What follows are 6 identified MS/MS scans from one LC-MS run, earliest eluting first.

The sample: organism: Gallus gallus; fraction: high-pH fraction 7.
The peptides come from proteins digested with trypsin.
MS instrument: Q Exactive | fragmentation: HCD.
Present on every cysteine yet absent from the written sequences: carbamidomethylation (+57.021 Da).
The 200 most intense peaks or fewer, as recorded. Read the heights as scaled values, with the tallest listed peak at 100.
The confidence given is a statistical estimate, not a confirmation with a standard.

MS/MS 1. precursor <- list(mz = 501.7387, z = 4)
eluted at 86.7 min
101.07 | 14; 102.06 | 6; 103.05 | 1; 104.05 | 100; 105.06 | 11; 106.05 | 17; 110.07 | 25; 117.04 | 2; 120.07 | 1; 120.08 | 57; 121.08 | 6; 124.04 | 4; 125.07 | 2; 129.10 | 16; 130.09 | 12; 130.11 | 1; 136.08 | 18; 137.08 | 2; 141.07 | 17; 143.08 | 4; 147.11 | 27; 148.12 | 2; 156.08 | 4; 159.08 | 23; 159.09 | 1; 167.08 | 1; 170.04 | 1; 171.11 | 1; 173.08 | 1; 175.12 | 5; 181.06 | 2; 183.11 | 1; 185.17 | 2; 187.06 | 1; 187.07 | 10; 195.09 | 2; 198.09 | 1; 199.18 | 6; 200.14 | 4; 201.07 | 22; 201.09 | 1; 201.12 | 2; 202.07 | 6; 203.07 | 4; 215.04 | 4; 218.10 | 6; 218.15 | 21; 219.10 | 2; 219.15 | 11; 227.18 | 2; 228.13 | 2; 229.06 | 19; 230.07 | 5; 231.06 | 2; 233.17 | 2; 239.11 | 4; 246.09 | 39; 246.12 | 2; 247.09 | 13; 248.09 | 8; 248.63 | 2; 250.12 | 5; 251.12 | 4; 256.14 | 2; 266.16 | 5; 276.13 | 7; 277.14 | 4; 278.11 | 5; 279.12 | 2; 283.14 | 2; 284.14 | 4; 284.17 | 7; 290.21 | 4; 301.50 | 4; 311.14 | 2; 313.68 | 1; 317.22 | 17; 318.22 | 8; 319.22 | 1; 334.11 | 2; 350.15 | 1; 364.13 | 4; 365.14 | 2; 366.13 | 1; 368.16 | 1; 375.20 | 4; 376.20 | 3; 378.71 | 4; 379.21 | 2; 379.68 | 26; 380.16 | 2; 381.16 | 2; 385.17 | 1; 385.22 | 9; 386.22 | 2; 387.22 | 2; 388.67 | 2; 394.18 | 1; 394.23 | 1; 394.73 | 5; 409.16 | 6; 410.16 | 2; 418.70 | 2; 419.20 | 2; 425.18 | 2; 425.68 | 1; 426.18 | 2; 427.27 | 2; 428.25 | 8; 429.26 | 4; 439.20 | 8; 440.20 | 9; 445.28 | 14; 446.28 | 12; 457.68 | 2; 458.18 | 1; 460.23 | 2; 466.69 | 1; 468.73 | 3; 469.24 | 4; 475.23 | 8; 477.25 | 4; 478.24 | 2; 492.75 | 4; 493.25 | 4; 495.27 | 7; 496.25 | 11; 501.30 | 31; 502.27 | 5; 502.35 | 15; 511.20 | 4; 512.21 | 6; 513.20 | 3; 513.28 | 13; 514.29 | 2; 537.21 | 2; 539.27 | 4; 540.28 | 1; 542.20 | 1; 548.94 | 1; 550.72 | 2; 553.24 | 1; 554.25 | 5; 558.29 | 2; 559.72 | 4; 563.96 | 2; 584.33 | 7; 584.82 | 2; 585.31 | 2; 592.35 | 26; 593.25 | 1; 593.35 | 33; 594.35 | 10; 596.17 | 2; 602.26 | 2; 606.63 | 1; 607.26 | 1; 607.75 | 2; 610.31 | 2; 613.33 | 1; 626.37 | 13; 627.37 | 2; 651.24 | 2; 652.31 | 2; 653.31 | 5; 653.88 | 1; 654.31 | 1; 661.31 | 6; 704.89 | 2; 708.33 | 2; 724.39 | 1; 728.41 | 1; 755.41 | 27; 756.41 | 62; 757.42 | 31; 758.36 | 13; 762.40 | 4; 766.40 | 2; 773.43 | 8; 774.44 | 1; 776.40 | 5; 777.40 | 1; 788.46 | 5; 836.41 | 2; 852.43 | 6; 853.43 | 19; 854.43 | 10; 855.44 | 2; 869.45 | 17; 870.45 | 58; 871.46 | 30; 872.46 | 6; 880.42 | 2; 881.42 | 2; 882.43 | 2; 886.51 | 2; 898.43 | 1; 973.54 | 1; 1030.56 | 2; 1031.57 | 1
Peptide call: GEM[+15.9949]M[+15.9949]DLQHGSLFLQTHK
Probability correct: 99%
Modified residues: oxidation on M3 and oxidation on M4 | Theoretical neutral mass: 2002.9241 Da
Identified fragments:
101.07	imm. Q
102.06	imm. E
104.05	imm. M
105.06	imm. M iso1
110.07	imm. H
120.08	imm. F
121.08	imm. F iso1
129.10	y1-H2O
130.09	y1-NH3
130.11	y1-H2O iso1
147.11	y1
148.12	y1 iso1
159.08	a2
187.07	b2
248.63	y4-NH3^2
266.16	y2-H2O
284.17	y2
313.68	y5^2
334.11	b3
378.71	y6-NH3^2
379.21	int LQH
385.22	y3
386.22	y3 iso1
495.27	y4-H2O
496.25	y4-NH3
513.28	y4
514.29	y4 iso1
550.72	b10-H2O^2
559.72	b10^2
596.17	b5
606.63	y15^3
607.26	b11-H2O^2
607.75	b11-NH3^2
626.37	y5
627.37	y5 iso1
704.89	y12^2
756.41	y6-NH3
757.42	y6-NH3 iso1
762.40	y13^2
773.43	y6
886.51	y7
973.54	y8
1030.56	y9
1031.57	y9 iso1
Likely co-fragmented peptide: MNYFQVAK (2+), giving y2 218.15, b2 246.09, y3 317.22, y4 445.28, y5 592.35, y6 755.41, y7 869.45

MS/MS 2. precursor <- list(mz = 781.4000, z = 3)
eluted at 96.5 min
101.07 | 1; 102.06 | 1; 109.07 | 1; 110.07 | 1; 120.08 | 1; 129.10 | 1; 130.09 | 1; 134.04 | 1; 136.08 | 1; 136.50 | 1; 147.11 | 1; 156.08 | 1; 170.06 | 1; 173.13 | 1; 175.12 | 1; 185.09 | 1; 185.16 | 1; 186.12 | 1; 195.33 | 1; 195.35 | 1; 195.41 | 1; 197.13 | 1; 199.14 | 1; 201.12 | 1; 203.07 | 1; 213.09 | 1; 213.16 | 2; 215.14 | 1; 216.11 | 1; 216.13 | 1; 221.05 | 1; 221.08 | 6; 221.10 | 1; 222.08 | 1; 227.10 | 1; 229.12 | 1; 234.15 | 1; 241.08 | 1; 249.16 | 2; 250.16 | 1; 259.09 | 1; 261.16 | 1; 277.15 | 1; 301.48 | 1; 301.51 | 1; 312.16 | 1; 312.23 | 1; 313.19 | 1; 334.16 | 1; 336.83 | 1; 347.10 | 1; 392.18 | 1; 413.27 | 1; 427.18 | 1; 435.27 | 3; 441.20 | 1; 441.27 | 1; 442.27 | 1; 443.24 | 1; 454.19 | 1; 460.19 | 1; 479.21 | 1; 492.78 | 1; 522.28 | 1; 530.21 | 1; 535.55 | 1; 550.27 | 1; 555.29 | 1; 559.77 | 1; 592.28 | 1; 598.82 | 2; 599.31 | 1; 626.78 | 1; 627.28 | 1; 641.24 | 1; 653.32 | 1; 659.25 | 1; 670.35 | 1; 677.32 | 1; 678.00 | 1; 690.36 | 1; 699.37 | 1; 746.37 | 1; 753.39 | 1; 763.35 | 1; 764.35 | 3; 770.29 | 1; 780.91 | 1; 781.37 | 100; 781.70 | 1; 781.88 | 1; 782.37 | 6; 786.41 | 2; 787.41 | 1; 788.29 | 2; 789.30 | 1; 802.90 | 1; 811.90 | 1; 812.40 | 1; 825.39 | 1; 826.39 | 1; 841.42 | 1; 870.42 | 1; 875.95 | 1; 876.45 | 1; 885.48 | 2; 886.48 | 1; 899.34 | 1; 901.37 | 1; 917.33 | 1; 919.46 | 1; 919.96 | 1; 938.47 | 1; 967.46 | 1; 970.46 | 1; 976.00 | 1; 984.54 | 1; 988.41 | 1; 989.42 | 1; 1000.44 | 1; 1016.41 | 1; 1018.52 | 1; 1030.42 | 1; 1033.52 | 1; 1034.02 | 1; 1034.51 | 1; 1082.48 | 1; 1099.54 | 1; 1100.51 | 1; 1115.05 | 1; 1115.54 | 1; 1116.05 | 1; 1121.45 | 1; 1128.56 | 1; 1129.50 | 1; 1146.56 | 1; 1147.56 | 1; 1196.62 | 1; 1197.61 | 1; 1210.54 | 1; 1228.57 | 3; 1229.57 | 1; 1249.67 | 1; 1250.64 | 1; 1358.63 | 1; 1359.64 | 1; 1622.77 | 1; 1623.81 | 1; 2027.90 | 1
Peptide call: IYDLSKPEAEPDVVSGHTSGIK
Probability correct: 99%
Modified residues: none | Theoretical neutral mass: 2341.1802 Da
Identified fragments:
102.06	imm. E
110.07	imm. H
129.10	y1-H2O
130.09	y1-NH3
136.08	imm. Y
147.11	y1
249.16	a2
250.16	a2 iso1
277.15	b2
312.16	int PDV
313.19	int SKP
392.18	b3
427.18	int PEAE
443.24	y9^2
479.21	int YDLS
492.78	y10^2
598.82	y12^2
599.31	y12^2 iso1
699.37	y7
786.41	y8
787.41	y8 iso1
802.90	y16-H2O^2
811.90	y16^2
812.40	y16^2 iso1
875.95	y17^2
876.45	y17^2 iso1
885.48	y9
919.46	b17^2
919.96	b17^2 iso1
976.00	y19^2
984.54	y10
1033.52	y20^2
1034.02	y20^2 iso1
1034.51	y20^2 iso2
1115.05	y21^2
1128.56	b10-H2O
1146.56	b10
1147.56	b10 iso1
1196.62	y12
1358.63	b12
1359.64	b12 iso1
1622.77	y16

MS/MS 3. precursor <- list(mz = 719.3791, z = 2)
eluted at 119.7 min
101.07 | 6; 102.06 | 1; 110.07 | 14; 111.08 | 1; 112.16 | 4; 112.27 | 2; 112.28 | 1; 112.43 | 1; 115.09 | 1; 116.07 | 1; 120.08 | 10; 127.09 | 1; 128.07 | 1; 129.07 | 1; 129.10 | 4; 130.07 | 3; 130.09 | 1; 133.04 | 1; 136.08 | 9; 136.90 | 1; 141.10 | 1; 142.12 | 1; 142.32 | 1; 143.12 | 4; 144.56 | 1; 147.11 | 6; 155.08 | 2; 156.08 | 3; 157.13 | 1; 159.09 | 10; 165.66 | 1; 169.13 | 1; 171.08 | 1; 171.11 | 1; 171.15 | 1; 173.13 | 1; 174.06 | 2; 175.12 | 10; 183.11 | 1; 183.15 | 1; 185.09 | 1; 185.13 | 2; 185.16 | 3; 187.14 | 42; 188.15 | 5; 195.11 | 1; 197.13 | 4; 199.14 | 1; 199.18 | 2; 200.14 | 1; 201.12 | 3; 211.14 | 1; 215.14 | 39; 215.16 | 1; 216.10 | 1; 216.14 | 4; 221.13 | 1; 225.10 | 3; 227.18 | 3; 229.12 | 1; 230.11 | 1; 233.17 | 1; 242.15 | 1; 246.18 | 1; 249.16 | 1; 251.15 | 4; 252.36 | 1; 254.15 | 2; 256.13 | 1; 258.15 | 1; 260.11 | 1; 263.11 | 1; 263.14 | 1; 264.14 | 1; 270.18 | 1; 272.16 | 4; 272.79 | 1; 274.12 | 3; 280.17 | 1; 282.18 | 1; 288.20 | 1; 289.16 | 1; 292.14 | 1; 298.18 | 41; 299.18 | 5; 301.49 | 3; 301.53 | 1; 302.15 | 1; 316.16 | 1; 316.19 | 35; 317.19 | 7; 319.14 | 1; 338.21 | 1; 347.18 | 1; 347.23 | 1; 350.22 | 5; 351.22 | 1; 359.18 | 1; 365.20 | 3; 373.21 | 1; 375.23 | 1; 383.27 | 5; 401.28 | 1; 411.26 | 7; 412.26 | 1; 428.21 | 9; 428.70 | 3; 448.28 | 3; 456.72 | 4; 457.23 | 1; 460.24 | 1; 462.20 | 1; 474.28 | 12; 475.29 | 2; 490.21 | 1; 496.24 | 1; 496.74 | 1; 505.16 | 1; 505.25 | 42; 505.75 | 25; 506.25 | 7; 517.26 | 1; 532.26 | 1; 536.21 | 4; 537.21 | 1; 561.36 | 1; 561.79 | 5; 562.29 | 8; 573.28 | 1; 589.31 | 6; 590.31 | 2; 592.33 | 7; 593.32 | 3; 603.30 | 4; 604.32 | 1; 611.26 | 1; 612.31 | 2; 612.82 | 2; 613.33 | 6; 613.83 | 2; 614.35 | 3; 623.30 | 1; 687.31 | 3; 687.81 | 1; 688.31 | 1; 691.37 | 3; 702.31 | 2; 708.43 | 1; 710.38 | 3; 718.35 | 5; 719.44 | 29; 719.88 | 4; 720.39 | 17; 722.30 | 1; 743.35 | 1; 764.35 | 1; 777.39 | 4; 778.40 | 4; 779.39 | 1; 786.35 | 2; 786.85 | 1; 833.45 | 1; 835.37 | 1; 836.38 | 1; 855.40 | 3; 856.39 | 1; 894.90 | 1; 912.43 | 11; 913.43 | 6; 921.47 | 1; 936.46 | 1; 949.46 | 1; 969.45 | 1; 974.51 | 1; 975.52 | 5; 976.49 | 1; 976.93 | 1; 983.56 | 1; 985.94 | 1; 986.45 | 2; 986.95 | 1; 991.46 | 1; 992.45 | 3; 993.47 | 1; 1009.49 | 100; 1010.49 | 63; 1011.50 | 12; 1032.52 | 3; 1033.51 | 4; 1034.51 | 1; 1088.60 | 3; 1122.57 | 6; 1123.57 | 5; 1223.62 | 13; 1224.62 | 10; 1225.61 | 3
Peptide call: TLTLPGHEDWIR
Probability correct: 99%
Modified residues: none | Theoretical neutral mass: 1436.7412 Da
Identified fragments:
102.06	imm. E
110.07	imm. H
111.08	imm. H iso1
127.09	int PG-CO
155.08	int PG
159.09	imm. W
175.12	y1
183.15	int LP-CO
187.14	a2
188.15	a2 iso1
197.13	b2-H2O
211.14	int LP
215.14	b2
216.14	b2 iso1
288.20	y2
298.18	b3-H2O
299.18	b3-H2O iso1
316.19	b3
317.19	b3 iso1
411.26	b4-H2O
412.26	b4-H2O iso1
428.21	y6^2
456.72	y7^2
474.28	y3
475.29	y3 iso1
496.24	y8-H2O^2
496.74	y8-H2O^2 iso1
505.25	y8^2
505.75	y8^2 iso1
506.25	y8^2 iso2
536.21	int PGHED
561.79	y9^2
589.31	y4
590.31	y4 iso1
612.31	y10^2
612.82	y10^2 iso1
710.38	prec-H2O^2
722.30	int PGHEDW
912.43	y7
913.43	y7 iso1
992.45	y8-NH3
1009.49	y8
1010.49	y8 iso1
1011.50	y8 iso2
1122.57	y9
1123.57	y9 iso1
1223.62	y10
1224.62	y10 iso1

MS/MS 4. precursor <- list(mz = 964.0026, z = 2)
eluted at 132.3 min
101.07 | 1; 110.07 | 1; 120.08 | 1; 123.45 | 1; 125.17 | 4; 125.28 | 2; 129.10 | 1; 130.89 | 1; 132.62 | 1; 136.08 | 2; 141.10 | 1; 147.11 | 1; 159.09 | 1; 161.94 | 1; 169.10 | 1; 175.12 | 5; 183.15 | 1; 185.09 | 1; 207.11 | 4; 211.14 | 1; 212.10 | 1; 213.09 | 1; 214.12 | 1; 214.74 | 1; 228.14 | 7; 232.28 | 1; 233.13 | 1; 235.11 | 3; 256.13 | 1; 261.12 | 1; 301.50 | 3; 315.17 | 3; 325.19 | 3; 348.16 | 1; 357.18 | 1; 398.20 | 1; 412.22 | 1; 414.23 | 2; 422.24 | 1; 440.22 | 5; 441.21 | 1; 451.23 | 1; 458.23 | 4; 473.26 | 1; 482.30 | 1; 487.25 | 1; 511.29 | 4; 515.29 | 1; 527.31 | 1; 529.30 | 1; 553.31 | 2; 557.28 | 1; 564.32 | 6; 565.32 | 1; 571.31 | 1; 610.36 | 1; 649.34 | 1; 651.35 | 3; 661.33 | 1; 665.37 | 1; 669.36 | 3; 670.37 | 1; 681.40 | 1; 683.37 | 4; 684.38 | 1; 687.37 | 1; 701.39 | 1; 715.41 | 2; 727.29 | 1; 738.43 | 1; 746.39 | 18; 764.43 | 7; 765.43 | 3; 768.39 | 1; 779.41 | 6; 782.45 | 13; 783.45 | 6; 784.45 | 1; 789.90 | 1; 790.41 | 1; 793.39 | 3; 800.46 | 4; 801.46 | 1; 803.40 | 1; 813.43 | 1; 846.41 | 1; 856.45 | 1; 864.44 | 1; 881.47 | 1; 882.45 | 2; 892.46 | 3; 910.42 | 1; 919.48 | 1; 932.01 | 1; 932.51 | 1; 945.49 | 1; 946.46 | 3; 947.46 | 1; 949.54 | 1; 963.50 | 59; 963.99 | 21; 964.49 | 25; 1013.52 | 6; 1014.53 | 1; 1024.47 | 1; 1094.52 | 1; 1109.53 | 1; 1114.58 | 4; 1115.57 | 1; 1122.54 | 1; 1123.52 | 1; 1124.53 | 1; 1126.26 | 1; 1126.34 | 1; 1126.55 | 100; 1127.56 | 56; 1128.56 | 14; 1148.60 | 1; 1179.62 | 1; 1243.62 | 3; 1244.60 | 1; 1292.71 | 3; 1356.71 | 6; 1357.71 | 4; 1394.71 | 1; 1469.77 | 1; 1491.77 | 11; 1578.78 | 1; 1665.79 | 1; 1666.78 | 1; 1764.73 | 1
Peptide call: LNETILETPHPLM[+15.9949]FQK
Probability correct: 99%
Modified residues: oxidation on M13 | Theoretical neutral mass: 1925.9921 Da
Identified fragments:
101.07	imm. Q
110.07	imm. H
120.08	imm. F
129.10	y1-H2O
147.11	y1
228.14	b2
357.18	b3
422.24	y3
440.22	b4-H2O
458.23	b4
553.31	b5-H2O
571.31	b5
715.41	y6-CH4SO
779.41	y6
882.45	b15-NH3^2
932.01	prec-CH4SO^2
932.51	prec-CH4SO^2 iso1
1013.52	y8
1014.53	y8 iso1
1114.58	y9
1115.57	y9 iso1
1148.60	b10
1179.62	y10-CH4SO
1243.62	y10
1356.71	y11
1357.71	y11 iso1

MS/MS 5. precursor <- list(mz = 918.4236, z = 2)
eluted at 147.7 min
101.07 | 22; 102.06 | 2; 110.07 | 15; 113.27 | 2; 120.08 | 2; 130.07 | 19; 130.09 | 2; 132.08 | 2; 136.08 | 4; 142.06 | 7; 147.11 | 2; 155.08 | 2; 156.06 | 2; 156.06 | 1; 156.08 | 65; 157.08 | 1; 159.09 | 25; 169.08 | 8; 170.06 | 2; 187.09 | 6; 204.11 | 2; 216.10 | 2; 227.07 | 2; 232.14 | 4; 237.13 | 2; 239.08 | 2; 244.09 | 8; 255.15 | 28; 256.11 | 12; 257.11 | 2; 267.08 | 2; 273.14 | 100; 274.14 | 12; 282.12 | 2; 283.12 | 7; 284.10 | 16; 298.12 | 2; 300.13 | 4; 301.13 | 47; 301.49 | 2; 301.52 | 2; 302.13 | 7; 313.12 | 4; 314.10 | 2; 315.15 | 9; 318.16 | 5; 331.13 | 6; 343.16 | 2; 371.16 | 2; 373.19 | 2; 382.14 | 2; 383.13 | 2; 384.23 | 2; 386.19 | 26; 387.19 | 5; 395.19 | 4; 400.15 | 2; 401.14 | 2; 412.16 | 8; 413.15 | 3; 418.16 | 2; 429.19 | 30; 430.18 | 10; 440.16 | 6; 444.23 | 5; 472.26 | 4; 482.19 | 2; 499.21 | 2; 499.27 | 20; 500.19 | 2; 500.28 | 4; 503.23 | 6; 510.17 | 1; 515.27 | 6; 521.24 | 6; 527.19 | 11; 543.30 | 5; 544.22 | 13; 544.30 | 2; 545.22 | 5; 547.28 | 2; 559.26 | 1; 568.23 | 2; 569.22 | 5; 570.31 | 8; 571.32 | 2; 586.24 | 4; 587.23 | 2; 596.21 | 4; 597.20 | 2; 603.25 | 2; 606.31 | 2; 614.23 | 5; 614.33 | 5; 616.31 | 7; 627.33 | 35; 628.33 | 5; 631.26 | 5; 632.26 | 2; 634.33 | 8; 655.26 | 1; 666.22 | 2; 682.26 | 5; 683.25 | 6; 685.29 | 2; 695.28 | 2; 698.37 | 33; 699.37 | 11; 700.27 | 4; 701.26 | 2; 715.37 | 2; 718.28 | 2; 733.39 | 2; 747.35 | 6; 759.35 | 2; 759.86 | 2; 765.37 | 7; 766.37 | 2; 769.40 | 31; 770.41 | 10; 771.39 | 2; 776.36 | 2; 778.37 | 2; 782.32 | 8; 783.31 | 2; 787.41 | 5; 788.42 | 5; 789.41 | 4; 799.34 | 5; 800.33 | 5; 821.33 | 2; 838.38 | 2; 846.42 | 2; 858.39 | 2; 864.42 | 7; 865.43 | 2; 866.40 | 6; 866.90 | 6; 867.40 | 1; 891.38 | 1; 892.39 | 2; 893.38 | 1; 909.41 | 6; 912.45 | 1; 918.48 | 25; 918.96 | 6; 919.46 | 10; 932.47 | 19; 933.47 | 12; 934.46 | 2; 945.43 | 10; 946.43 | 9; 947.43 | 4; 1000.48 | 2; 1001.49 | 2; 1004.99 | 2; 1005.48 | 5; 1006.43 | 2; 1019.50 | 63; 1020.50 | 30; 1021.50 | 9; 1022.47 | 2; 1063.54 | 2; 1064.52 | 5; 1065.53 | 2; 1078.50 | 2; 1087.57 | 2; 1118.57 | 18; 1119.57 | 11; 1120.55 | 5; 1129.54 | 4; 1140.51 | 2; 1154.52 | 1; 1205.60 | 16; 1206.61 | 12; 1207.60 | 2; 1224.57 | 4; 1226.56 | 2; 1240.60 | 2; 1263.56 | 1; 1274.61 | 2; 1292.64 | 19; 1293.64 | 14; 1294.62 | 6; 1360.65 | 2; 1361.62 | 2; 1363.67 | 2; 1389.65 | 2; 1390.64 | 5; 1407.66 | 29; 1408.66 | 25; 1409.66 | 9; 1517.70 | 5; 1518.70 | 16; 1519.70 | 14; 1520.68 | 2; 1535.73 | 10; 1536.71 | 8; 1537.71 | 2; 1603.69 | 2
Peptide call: NWQDSSVSYAAGALMVH
Probability correct: 99%
Modified residues: none | Theoretical neutral mass: 1834.8308 Da
Identified fragments:
101.07	imm. Q
110.07	imm. H
136.08	imm. Y
156.08	y1
157.08	y1 iso1
159.09	imm. W
216.10	int QD-CO
237.13	y2-H2O
244.09	int QD
255.15	y2
273.14	a2
274.14	int SSV
283.12	b2-H2O
284.10	b2-NH3
301.13	b2
302.13	b2 iso1
313.12	int QDS-H2O
315.15	int WQ
331.13	int QDS
373.19	int GALM
386.19	y3
387.19	y3 iso1
412.16	b3-NH3
418.16	int QDSS
429.19	b3
430.18	int WQD
499.27	y4
500.28	y4 iso1
527.19	b4-NH3
544.22	b4
545.22	b4 iso1
570.31	y5
571.32	y5 iso1
627.33	y6
628.33	y6 iso1
698.37	y7
699.37	y7 iso1
700.27	b6-H2O
701.26	b6-NH3
718.28	b6
759.35	y15-H2O^2
759.86	y15-H2O^2 iso1
769.40	y8
770.41	y8 iso1
799.34	b7-H2O
932.47	y9
933.47	y9 iso1
934.46	y9 iso2
1001.49	y10-H2O
1019.50	y10
1020.50	y10 iso1
1021.50	y10 iso2
1118.57	y11
1119.57	y11 iso1
1205.60	y12
1206.61	y12 iso1
1207.60	y12 iso2
1274.61	y13-H2O
1292.64	y13
1293.64	y13 iso1
1389.65	y14-H2O
1407.66	y14
1408.66	y14 iso1
1409.66	y14 iso2
1517.70	y15-H2O
1518.70	y15-NH3
1519.70	y15-NH3 iso1
1535.73	y15

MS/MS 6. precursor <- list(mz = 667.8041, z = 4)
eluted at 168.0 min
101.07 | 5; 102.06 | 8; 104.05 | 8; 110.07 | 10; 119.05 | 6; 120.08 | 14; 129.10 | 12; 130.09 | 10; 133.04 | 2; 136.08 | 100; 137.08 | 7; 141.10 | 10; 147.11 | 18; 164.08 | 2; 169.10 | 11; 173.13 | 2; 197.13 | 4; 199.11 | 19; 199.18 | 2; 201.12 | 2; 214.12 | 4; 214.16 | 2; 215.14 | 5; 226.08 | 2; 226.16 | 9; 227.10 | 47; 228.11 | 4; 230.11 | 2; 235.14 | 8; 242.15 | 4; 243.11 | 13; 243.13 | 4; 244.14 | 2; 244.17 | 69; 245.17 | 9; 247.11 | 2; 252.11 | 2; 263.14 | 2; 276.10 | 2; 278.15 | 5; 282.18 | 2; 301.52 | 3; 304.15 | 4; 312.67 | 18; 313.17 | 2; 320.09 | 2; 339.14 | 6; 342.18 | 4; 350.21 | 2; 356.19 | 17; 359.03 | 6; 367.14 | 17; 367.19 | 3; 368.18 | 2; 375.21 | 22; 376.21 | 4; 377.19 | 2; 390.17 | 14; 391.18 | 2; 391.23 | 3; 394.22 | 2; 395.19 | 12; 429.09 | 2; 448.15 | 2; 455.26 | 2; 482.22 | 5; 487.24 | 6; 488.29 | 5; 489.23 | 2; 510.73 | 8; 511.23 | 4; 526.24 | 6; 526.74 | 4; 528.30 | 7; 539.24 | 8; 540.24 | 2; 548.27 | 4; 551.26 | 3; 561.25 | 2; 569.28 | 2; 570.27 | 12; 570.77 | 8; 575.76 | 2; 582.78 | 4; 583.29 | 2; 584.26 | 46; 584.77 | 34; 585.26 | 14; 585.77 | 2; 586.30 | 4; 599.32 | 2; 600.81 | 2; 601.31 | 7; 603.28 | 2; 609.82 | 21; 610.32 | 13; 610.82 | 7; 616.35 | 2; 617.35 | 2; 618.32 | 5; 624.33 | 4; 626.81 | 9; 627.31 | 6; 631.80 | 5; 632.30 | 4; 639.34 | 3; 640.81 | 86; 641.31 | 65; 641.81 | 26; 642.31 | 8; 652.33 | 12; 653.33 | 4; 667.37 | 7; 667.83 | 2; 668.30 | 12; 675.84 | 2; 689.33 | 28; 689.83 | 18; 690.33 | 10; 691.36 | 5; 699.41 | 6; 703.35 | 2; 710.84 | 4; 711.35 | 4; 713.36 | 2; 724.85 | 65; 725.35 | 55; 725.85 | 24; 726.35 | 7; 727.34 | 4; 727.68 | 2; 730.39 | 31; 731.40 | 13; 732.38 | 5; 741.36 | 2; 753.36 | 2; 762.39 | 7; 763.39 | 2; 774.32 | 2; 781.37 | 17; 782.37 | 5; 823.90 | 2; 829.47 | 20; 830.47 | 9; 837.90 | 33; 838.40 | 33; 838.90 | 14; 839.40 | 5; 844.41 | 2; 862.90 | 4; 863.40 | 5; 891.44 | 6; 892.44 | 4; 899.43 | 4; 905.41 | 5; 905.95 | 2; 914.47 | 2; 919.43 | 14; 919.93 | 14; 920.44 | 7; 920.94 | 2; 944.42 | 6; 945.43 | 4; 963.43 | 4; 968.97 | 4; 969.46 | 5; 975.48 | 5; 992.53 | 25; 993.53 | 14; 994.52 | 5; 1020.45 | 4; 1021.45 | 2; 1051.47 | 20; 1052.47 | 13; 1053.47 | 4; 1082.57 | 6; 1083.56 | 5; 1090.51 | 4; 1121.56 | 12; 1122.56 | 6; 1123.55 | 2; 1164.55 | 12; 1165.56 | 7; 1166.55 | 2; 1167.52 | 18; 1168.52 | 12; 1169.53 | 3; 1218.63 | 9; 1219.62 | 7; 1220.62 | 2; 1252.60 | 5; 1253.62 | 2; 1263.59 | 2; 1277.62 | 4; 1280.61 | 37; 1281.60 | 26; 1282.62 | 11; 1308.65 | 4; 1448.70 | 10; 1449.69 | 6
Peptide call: MVHNGIEYGDM[+15.9949]QLICEAYHLMK
Probability correct: 95%
Modified residues: oxidation on M11 | Theoretical neutral mass: 2667.1954 Da
Identified fragments:
101.07	imm. Q
102.06	imm. E
104.05	imm. M
110.07	imm. H
129.10	y1-H2O
130.09	y1-NH3
133.04	imm. C(cam)
136.08	imm. Y
137.08	imm. Y iso1
147.11	y1
278.15	y2
320.09	int GDM[+15.9949]
368.18	b3
391.23	y3
448.15	int GDM[+15.9949]Q
482.22	b4
526.24	y8^2
526.74	y8^2 iso1
528.30	y4
539.24	b5
540.24	b5 iso1
582.78	y9^2
583.29	y9^2 iso1
624.33	a6
652.33	b6
653.33	b6 iso1
691.36	y5
703.35	y11^2
762.39	y6
781.37	b7
862.90	y14^2
863.40	y14^2 iso1
891.44	y7
892.44	y7 iso1
944.42	b8
945.43	b8 iso1
1051.47	y8
1052.47	y8 iso1
1053.47	y8 iso2
1164.55	y9
1165.56	y9 iso1
1166.55	y9 iso2
1277.62	y10